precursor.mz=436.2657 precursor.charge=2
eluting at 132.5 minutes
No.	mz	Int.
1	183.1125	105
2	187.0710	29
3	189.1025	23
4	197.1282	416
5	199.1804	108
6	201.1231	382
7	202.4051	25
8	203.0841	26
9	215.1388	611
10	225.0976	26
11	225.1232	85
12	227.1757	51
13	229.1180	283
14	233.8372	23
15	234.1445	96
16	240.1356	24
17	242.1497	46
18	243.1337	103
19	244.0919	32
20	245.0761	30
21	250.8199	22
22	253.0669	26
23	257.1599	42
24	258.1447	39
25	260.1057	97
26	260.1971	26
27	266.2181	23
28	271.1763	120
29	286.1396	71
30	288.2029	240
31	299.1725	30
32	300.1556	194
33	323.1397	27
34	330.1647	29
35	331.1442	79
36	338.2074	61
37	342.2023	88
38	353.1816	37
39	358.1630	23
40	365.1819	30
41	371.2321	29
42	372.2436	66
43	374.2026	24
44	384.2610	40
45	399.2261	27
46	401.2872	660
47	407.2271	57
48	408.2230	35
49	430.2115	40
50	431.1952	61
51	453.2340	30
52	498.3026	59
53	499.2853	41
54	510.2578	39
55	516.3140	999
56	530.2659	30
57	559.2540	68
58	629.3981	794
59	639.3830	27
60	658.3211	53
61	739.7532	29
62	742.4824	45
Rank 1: EILDLIR - fairly high
Molecular formula: C39H70N10O12
Theoretical neutral mass: 870.5175 Da
Neutral mass: 870.517 Da
Residues the ladder does not order: I6-R7
Identified fragments:
199.1804,IL-CO internal
201.1231,LD-CO internal
215.1388,a2
225.1232,b2-H2O
227.1757,IL internal
229.1180,LD internal
243.1337,b2
271.1763,y2-NH3
288.2029,y2
338.2074,b3-H2O
342.2023,ILD internal
384.2610,y3-NH3
401.2872,y3
453.2340,b4-H2O
498.3026,y4-H2O
499.2853,y4-NH3
516.3140,y4
629.3981,y5
742.4824,y6

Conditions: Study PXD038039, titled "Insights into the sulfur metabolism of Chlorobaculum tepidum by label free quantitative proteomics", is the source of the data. Sample source (organism): Chlorobaculum tepidum TLS. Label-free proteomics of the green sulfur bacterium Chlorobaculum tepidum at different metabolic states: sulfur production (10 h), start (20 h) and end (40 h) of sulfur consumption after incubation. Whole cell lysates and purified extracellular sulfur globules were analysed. Recorded for this sample: material: whole cell lysate; time: 20 hours post incubation. The proteins had been digested by trypsin. MS2 fragmentation method: HCD.